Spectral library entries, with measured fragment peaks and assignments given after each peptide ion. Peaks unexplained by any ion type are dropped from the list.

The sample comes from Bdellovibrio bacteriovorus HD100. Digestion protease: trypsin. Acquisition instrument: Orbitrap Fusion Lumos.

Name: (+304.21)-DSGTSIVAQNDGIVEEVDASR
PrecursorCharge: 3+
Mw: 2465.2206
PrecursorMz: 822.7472
ms2:
  - mz: 175.118
    intensity: 75
    ann: "y1"
  - mz: 200.102
    intensity: 87
    ann: "internal AQ"
  - mz: 230.076
    intensity: 58
    ann: "internal ND"
  - mz: 262.151
    intensity: 72
    ann: "y2"
  - mz: 287.098
    intensity: 78
    ann: "internal NDG"
  - mz: 299.171
    intensity: 37
    ann: "internal VAQ"
  - mz: 333.188
    intensity: 413
    ann: "y3"
  - mz: 420.241
    intensity: 107
    ann: "b1"
  - mz: 429.173
    intensity: 58
    ann: "internal AQND"
  - mz: 448.214
    intensity: 184
    ann: "y4"
  - mz: 507.273
    intensity: 48
    ann: "b2"
  - mz: 547.282
    intensity: 184
    ann: "y5"
  - mz: 564.294
    intensity: 87
    ann: "b3"
  - mz: 647.329
    intensity: 95
    ann: "b4-H2O"
  - mz: 665.341
    intensity: 199
    ann: "b4"
  - mz: 676.324
    intensity: 234
    ann: "y6"
  - mz: 707.333
    intensity: 38
    ann: "y13-H2O++"
  - mz: 724.378
    intensity: 70
    ann: "a5"
  - mz: 734.363
    intensity: 752
    ann: "b5-H2O"
  - mz: 752.373
    intensity: 1000
    ann: "b5"
  - mz: 787.351
    intensity: 52
    ann: "y7-H2O"
  - mz: 805.367
    intensity: 475
    ann: "y7"
  - mz: 837.461
    intensity: 189
    ann: "a6"
  - mz: 847.446
    intensity: 316
    ann: "b6-H2O"
  - mz: 865.456
    intensity: 868
    ann: "b6"
  - mz: 904.435
    intensity: 833
    ann: "y8"
  - mz: 936.532
    intensity: 41
    ann: "a7"
  - mz: 964.525
    intensity: 565
    ann: "b7"
  - mz: 1017.521
    intensity: 114
    ann: "y9"
  - mz: 1035.562
    intensity: 293
    ann: "b8"
  - mz: 1074.541
    intensity: 442
    ann: "y10"
  - mz: 1163.620
    intensity: 66
    ann: "b9"
  - mz: 1189.566
    intensity: 271
    ann: "y11"
  - mz: 1286.589
    intensity: 69
    ann: "y12-NH3"
  - mz: 1303.611
    intensity: 289
    ann: "y12"
  - mz: 1414.643
    intensity: 117
    ann: "y13-NH3"
  - mz: 1431.667
    intensity: 99
    ann: "y13"
  - mz: 1432.672
    intensity: 102
    ann: "b12-NH3"
  - mz: 1502.708
    intensity: 135
    ann: "y14"
  - mz: 1503.707
    intensity: 136
    ann: "y14 iso1"
ID confidence: almost certain, 99%

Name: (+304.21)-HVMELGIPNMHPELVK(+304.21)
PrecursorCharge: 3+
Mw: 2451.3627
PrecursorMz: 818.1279
ms2:
  - mz: 110.071
    intensity: 319
    ann: "immonium H"
  - mz: 212.103
    intensity: 240
    ann: "internal PN"
  - mz: 227.102
    intensity: 75
    ann: "internal PE"
  - mz: 305.214
    intensity: 137
    ann: "cleaved tag"
  - mz: 340.185
    intensity: 112
    ann: "internal PEL"
  - mz: 343.143
    intensity: 177
    ann: "internal PNM"
  - mz: 401.216
    intensity: 160
    ann: "b4++"
  - mz: 414.277
    intensity: 124
    ann: "a1"
  - mz: 442.273
    intensity: 331
    ann: "b1"
  - mz: 451.320
    intensity: 627
    ann: "y1"
  - mz: 480.202
    intensity: 130
    ann: "internal PNMH"
  - mz: 486.268
    intensity: 479
    ann: "b6++"
  - mz: 504.810
    intensity: 96
    ann: "y6-H2O++"
  - mz: 513.814
    intensity: 56
    ann: "y6++"
  - mz: 541.342
    intensity: 220
    ann: "b2"
  - mz: 542.810
    intensity: 82
    ann: "b7++"
  - mz: 550.388
    intensity: 236
    ann: "y2"
  - mz: 663.471
    intensity: 200
    ann: "y3"
  - mz: 672.382
    intensity: 118
    ann: "b3"
  - mz: 684.884
    intensity: 136
    ann: "y9++"
  - mz: 685.384
    intensity: 169
    ann: "y9++ iso1"
  - mz: 782.410
    intensity: 51
    ann: "b11++"
  - mz: 782.906
    intensity: 84
    ann: "b11++ iso1"
  - mz: 792.515
    intensity: 104
    ann: "y4"
  - mz: 801.423
    intensity: 181
    ann: "b4"
  - mz: 889.567
    intensity: 1000
    ann: "y5"
  - mz: 914.507
    intensity: 174
    ann: "b5"
  - mz: 971.529
    intensity: 434
    ann: "b6"
  - mz: 1026.622
    intensity: 53
    ann: "y6"
  - mz: 1056.618
    intensity: 111
    ann: "a7"
  - mz: 1057.621
    intensity: 124
    ann: "a7 iso1"
  - mz: 1084.613
    intensity: 515
    ann: "b7"
  - mz: 1368.761
    intensity: 98
    ann: "y9"
  - mz: 1369.761
    intensity: 149
    ann: "y9 iso1"
ID confidence: almost certain, 99%

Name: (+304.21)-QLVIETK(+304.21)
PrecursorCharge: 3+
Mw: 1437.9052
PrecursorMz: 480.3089
ms2:
  - mz: 243.133
    intensity: 60
    ann: "internal IE"
  - mz: 305.214
    intensity: 130
    ann: "cleaved tag"
  - mz: 433.272
    intensity: 713
    ann: "b1"
  - mz: 451.319
    intensity: 651
    ann: "y1"
  - mz: 518.361
    intensity: 132
    ann: "a2"
  - mz: 546.356
    intensity: 1000
    ann: "b2"
  - mz: 552.368
    intensity: 561
    ann: "y2"
  - mz: 617.426
    intensity: 65
    ann: "a3"
  - mz: 645.427
    intensity: 740
    ann: "b3"
  - mz: 663.400
    intensity: 158
    ann: "y3-H2O"
  - mz: 681.406
    intensity: 227
    ann: "y3"
  - mz: 758.507
    intensity: 68
    ann: "b4"
  - mz: 794.495
    intensity: 123
    ann: "y4"
ID confidence: almost certain, 99%